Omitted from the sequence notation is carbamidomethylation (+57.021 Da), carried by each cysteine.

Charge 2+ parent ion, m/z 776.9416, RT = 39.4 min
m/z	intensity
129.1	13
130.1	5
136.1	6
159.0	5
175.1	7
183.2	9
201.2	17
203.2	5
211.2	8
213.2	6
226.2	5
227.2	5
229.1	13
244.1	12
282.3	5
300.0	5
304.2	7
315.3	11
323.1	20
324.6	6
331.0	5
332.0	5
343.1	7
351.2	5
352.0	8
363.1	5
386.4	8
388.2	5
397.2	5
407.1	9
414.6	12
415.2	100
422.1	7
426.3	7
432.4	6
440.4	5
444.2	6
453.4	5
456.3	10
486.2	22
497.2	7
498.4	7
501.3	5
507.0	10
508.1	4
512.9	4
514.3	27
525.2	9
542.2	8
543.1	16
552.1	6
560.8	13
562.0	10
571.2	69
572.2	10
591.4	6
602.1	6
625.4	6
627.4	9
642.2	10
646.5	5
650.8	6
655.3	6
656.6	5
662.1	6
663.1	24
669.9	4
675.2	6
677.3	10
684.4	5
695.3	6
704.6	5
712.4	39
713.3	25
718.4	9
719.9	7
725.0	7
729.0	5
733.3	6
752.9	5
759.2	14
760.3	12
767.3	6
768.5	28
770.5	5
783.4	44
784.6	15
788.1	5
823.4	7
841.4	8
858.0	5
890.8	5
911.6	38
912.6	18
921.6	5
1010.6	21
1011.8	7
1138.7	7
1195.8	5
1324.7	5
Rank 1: EVADQVKAPLVLRD
Estimated probability: 0.99
Modifications: none
Formula: C68H117N19O22
Calculated mass: 1551.8621 Da
Intensity explained: 41%
Cleavages seen: 7 of 13
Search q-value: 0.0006
Protein: Parkinson disease protein 7 homolog (PARK7, Q0R678)
Protein positions: 176-189
Organism: Sus scrofa
Order not fixed by the main ion series: E1-V2, P9-D14
Ion assignments:
415.2: b(4)
783.4: y(7)
712.4: y(6)
911.6: y(8)
663.1: y(12)^2+
1010.6: y(9)
912.6: y(8) isotope
201.2: a(2)
543.1: b(5)
784.6: y(7) isotope
229.1: b(2)
560.8: y(10)-18^2+
456.3: y(8)^2+
642.2: b(6)
627.4: y(11)^2+
525.2: b(5)-18
841.4: b(8)
211.2: b(2)-18
1011.8: y(9) isotope
823.4: b(8)-18
1138.7: y(10)
625.4: b(6)-17
397.2: b(4)-18
770.5: b(7)
1324.7: y(12)

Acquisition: Material from Sus scrofa domesticus was analysed. Conditions of this sample: strain: Duroc; material: seminal plasma extracellular vesicles; method: nano-LC C18, Orbitrap Fusion Lumos, positive mode, data-dependent acquisition. Enzyme used for proteolysis: trypsin. Fragmentation used: HCD. Low-resolution MS/MS; allow 0.5 m/z on fragment masses.